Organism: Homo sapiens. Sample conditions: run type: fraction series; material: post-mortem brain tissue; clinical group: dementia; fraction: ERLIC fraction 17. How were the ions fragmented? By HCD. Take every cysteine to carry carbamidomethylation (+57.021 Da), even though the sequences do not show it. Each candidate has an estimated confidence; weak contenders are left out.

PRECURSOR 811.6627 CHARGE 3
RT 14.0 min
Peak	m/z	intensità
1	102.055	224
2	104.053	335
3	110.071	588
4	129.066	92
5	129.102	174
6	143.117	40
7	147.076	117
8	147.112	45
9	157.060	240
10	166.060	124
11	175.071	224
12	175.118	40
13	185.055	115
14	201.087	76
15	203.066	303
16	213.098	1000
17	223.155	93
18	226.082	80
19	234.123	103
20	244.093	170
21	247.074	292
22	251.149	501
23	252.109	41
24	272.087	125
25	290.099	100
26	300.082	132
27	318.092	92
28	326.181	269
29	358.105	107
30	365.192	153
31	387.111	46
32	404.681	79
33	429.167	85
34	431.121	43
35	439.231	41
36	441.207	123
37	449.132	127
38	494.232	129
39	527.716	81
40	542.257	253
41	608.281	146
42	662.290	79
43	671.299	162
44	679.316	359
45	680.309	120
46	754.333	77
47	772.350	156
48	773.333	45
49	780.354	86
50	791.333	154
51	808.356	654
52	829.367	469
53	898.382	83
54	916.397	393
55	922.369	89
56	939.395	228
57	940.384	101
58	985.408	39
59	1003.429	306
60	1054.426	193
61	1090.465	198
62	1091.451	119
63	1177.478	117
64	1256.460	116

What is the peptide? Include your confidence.
LHNENAEMDSDSSSSGTETDLHG - 99%

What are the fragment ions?
| m/z | ion |
|---|---|
| 213.098 | y2 +HG |
| 326.181 | y3 +L |
| 441.207 | y4 +D |
| 542.257 | y5 +T |
| 671.299 | y6 +E |
| 772.350 | y7 +T |
| 829.367 | y8 +G |
| 916.397 | y9 +S |
| 1003.429 | y10 +S |
| 1090.465 | y11 +S |
| 1177.478 | y12 +S |
| 251.149 | b2 +LH |
| 365.192 | b3 +N |
| 494.232 | b4 +E |
| 608.281 | b5 +N |
| 679.316 | b6 +A |
| 808.356 | b7 +E |
| 404.681 | b7++ |
| 939.395 | b8 +M |
| 1054.426 | b9 +D |
| 527.716 | b9++ |
| 754.333 | y7-H2O |
| 898.382 | y9-H2O |
| 985.408 | y10-H2O |
| 662.290 | b6-NH3 |
| 791.333 | b7-NH3 |
| 922.369 | b8-NH3 |
| 223.155 | a2 |
| 147.076 | internal SS-CO |
| 157.060 | internal SS-H2O |
| 175.071 | internal SS |
| 185.055 | internal DS-H2O |
| 201.087 | internal AE |
| 203.066 | internal DS |
| 226.082 | internal NE-H2O |
| 244.093 | internal NE |
| 247.074 | internal MD |
| 252.109 | internal HN |
| 272.087 | internal SDS-H2O |
| 290.099 | internal SDS |
| 300.082 | internal DSD-H2O |
| 318.092 | internal DSD |
| 449.132 | internal MDSD |
| 102.055 | imm(E) |
| 104.053 | imm(M) |
| 110.071 | imm(H) |

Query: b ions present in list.
b2, b3, b4, b5, b6, b7, b8 and b9.